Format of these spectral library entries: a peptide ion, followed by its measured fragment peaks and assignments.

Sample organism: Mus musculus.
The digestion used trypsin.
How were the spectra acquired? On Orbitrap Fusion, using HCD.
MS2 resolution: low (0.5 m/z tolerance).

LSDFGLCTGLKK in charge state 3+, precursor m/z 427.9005
120.21 | 34 imm F; 129.18 | 64 y1-H2O; 143.22 | 71; 173.07 | 34 a2; 175.12 | 29;
185.20 | 35; 201.20 | 21 b2; 203.10 | 26; 205.08 | 16; 235.15 | 69;
275.21 | 33 y2; 284.57 | 30; 320.15 | 21; 341.05 | 15; 356.21 | 13;
358.99 | 19; 367.29 | 21; 368.29 | 18; 409.33 | 83; 410.35 | 100 y8++;
445.39 | 25 y4; 483.98 | 41 y9++; 520.30 | 11 b5; 531.27 | 14; 541.45 | 12 y10++;
546.38 | 31 y5; 547.34 | 10 y5 iso1; 584.98 | 16 y11++; 644.39 | 64; 649.37 | 81 y6;
650.36 | 24 y6 iso1; 651.43 | 11; 683.46 | 9; 684.42 | 16; 700.43 | 7;
743.46 | 14; 755.38 | 9; 762.47 | 26 y7; 763.49 | 12 y7 iso1; 764.42 | 5;
801.52 | 8 y8-H2O; 802.47 | 3; 819.52 | 99 y8; 820.49 | 45 y8 iso1; 821.47 | 18;
822.46 | 5; 949.46 | 1; 966.57 | 24 y9; 967.56 | 13 y9 iso1; 968.54 | 9;
976.53 | 1; 1081.60 | 2 y10
P(correct): 99%

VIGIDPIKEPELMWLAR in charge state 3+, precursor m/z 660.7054
129.17 | 19; 136.09 | 10; 175.15 | 10 y1; 183.16 | 11; 185.16 | 71 a2;
186.16 | 10; 201.10 | 7; 211.11 | 6; 213.13 | 23 b2; 227.17 | 6;
232.13 | 6; 270.19 | 17 b3; 326.21 | 6; 339.25 | 7; 355.31 | 10 a4;
359.24 | 7 y3; 383.27 | 8 b4; 399.18 | 6; 444.20 | 8; 445.15 | 5;
468.31 | 13; 469.26 | 5; 496.41 | 5; 498.28 | 5 b5; 508.48 | 6 y8++;
545.31 | 15 y4; 546.39 | 4 y4 iso1; 567.33 | 4 a6; 583.40 | 5; 595.50 | 4 b6;
604.49 | 8; 636.99 | 12 y10++; 676.45 | 14 y5; 677.39 | 6 y5 iso1; 735.50 | 11;
742.09 | 40 y12++; 743.03 | 17; 789.58 | 11 y6; 790.59 | 11; 799.67 | 20 y13++;
800.56 | 9; 810.40 | 9; 884.73 | 100 y15++; 885.61 | 48; 889.81 | 6;
890.60 | 7; 940.89 | 8; 941.74 | 11; 947.47 | 5; 955.46 | 4;
979.61 | 5; 980.52 | 4; 1015.57 | 43 y8; 1016.58 | 27 y8 iso1; 1017.60 | 13;
1090.02 | 3; 1093.68 | 4; 1144.63 | 21 y9; 1145.62 | 16 y9 iso1; 1146.61 | 7;
1191.68 | 3 b11; 1272.67 | 11 y10; 1273.67 | 8 y10 iso1; 1274.59 | 3
P(correct): 99%

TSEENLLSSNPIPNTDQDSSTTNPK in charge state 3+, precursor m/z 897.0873
129.13 | 6 y1-H2O; 136.10 | 5; 147.06 | 6 y1; 183.17 | 17; 184.14 | 4;
199.23 | 6; 212.13 | 10; 244.18 | 13 y2; 289.16 | 6; 313.25 | 6;
325.22 | 4; 357.26 | 4; 358.26 | 4; 386.17 | 5; 394.28 | 5;
428.19 | 8; 437.98 | 8; 471.34 | 5; 499.36 | 6; 506.28 | 11;
507.16 | 6; 529.47 | 10; 544.18 | 5 b5-NH3; 561.25 | 4 b5; 586.96 | 6;
656.39 | 6 b6-H2O; 657.31 | 7 b6-NH3; 671.27 | 6; 674.31 | 13 b6; 694.12 | 19;
694.95 | 9; 703.03 | 100 y13++; 704.02 | 17; 734.38 | 11 y7; 770.38 | 10 b7-NH3;
787.44 | 16 b7; 792.20 | 15; 864.84 | 46 y16++; 865.58 | 36; 887.78 | 18;
888.63 | 22; 912.45 | 6; 913.47 | 6; 925.55 | 6; 943.67 | 6;
961.54 | 6 b9; 977.50 | 8 y9; 1057.51 | 14 b10-H2O; 1058.55 | 16 b10-NH3; 1059.58 | 9 b10-NH3 iso1;
1075.51 | 20 b10; 1076.51 | 12 b10 iso1; 1092.46 | 10 y10; 1161.58 | 5; 1193.53 | 9 y11;
1194.60 | 4 y11 iso1; 1232.62 | 4; 1245.00 | 6; 1307.55 | 6 y12; 1387.64 | 9 y13-NH3;
1388.65 | 5 y13-NH3 iso1; 1404.66 | 61 y13; 1405.62 | 41 y13 iso1; 1406.64 | 11
P(correct): 99%

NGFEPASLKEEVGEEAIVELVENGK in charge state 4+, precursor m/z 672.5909
120.24 | 17 imm F; 129.10 | 21 y1-H2O; 159.08 | 14; 172.03 | 14 b2; 185.14 | 19;
187.08 | 20 y2-NH3; 201.10 | 31; 215.13 | 10; 229.18 | 32; 240.11 | 37;
259.12 | 15; 274.14 | 10; 318.20 | 24 y3; 319.15 | 46 b3; 325.18 | 14;
330.14 | 16 y6++; 353.16 | 32; 360.22 | 16; 422.22 | 31; 429.25 | 15 y4-H2O;
440.28 | 24; 447.25 | 40 y4; 448.20 | 47 b4; 493.28 | 24; 511.23 | 10;
523.28 | 29; 546.30 | 64 y5; 547.37 | 14 y5 iso1; 585.48 | 14; 594.34 | 46;
620.98 | 18; 659.44 | 59 y6; 660.44 | 24 y6 iso1; 686.33 | 15 b7-NH3; 709.37 | 100;
710.31 | 21; 744.51 | 21 b14++; 770.45 | 18 y7-H2O; 788.44 | 90 y7; 789.46 | 42 y7 iso1;
809.10 | 44 b15++; 822.43 | 85; 844.62 | 69 b16++; 845.51 | 22; 887.52 | 76 y8;
888.53 | 41 y8 iso1; 900.88 | 14 b17++; 933.41 | 10; 950.54 | 38 b18++; 951.61 | 11;
1000.61 | 14 y9; 1001.56 | 16; 1002.52 | 9; 1021.52 | 26; 1040.53 | 11;
1072.53 | 11 y20++; 1119.53 | 10; 1136.53 | 31; 1169.62 | 18; 1170.59 | 11;
1240.64 | 27; 1241.57 | 16; 1242.66 | 10; 1301.59 | 9 b12
P(correct): 99%

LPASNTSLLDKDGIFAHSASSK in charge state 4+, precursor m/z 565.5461
129.13 | 15 y1-H2O; 130.10 | 7; 136.12 | 37; 147.12 | 8 y1; 193.12 | 52 b2-H2O;
194.10 | 6; 221.10 | 13; 222.36 | 4; 223.16 | 6; 251.07 | 7;
267.07 | 4; 288.26 | 11; 308.43 | 7; 309.35 | 2; 321.12 | 2;
327.20 | 2; 352.27 | 3; 392.11 | 2; 430.38 | 3; 453.27 | 3;
471.24 | 4; 479.29 | 6 y5; 488.66 | 4; 492.50 | 16; 506.33 | 21;
537.63 | 76; 597.16 | 39; 597.90 | 16; 624.50 | 13 y12++; 651.50 | 22;
674.59 | 33; 680.68 | 100; 681.56 | 31; 684.07 | 18 y20+++; 706.12 | 11;
707.07 | 5; 716.18 | 14 y21+++; 716.93 | 8; 738.69 | 7 y14++; 795.00 | 6 y15++;
837.42 | 8; 838.65 | 7; 844.69 | 10; 886.53 | 12; 895.25 | 30;
896.21 | 10; 903.48 | 8; 904.59 | 4; 946.76 | 5; 947.67 | 8 y9;
956.25 | 6; 989.73 | 4 y19++; 1004.58 | 2 y10; 1012.46 | 1 b10; 1016.72 | 1;
1025.30 | 3 y20++; 1026.44 | 2; 1030.67 | 1; 1119.61 | 2 y11; 1120.56 | 1 y11 iso1
P(correct): 99%

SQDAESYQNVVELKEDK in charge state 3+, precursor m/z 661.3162
129.09 | 24 y1-H2O; 136.11 | 16 imm Y; 147.12 | 10 y1; 159.06 | 12; 175.07 | 13;
187.07 | 8; 201.16 | 8; 215.07 | 16; 216.12 | 27 b2; 243.15 | 11;
244.18 | 14 y2-H2O; 288.23 | 8; 311.14 | 8; 331.12 | 13 b3; 363.39 | 12;
371.33 | 9; 380.39 | 100; 381.35 | 10; 401.13 | 7; 402.10 | 7;
427.41 | 7; 460.20 | 7; 470.47 | 6; 474.15 | 6; 502.34 | 8 y4-NH3;
515.20 | 7; 519.17 | 8 y4; 527.21 | 8; 545.71 | 8; 562.16 | 8 b10++;
633.35 | 13; 643.14 | 13; 656.53 | 14; 705.27 | 8; 726.56 | 19 y12++;
731.25 | 11; 761.45 | 13 y6; 769.44 | 13; 791.44 | 11; 813.71 | 9;
826.75 | 11 y14++; 834.37 | 13; 860.50 | 20 y7; 869.63 | 13; 884.15 | 34 y15++;
933.02 | 9; 935.29 | 9; 940.49 | 12; 941.69 | 73; 942.61 | 31;
943.57 | 8; 1039.46 | 5; 1044.57 | 5; 1073.60 | 9 y9; 1074.65 | 4 y9 iso1;
1075.77 | 4; 1078.68 | 5; 1123.52 | 5; 1124.63 | 9; 1125.65 | 7;
1136.74 | 4; 1161.27 | 3; 1201.63 | 3 y10; 1338.67 | 3
P(correct): 99%